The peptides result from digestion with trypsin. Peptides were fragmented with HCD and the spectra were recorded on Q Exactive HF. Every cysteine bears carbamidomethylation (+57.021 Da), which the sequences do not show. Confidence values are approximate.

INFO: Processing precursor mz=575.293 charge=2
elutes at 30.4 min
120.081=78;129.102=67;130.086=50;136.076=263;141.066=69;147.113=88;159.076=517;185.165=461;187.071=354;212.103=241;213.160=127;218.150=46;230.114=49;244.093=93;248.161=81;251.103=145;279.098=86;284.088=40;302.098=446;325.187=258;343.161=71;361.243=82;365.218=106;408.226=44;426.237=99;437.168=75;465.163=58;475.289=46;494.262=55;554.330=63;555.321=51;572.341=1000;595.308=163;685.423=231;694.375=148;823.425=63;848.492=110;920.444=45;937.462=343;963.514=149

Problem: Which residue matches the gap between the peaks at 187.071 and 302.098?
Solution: For a gap of 115.027, the match is aspartate (D), with residue mass 115.027.

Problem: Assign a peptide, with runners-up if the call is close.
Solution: DADYIPNLTK, 0.99

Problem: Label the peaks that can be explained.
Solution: 129.10: y1-H2O, 130.09: y1-NH3, 136.08: Y immonium, 147.11: y1, 159.08: a2, 187.07: b2, 212.10: internal PN, 248.16: y2, 251.10: internal DY-CO, 279.10: internal DY, 284.09: b3-H2O, 302.10: b3, 325.19: internal IPN, 361.24: y3, 426.24: internal PNLT, 437.17: a4, 465.16: b4, 475.29: y4, 554.33: y5-H2O, 555.32: y5-NH3, 572.34: y5, 685.42: y6, 848.49: y7, 963.51: y8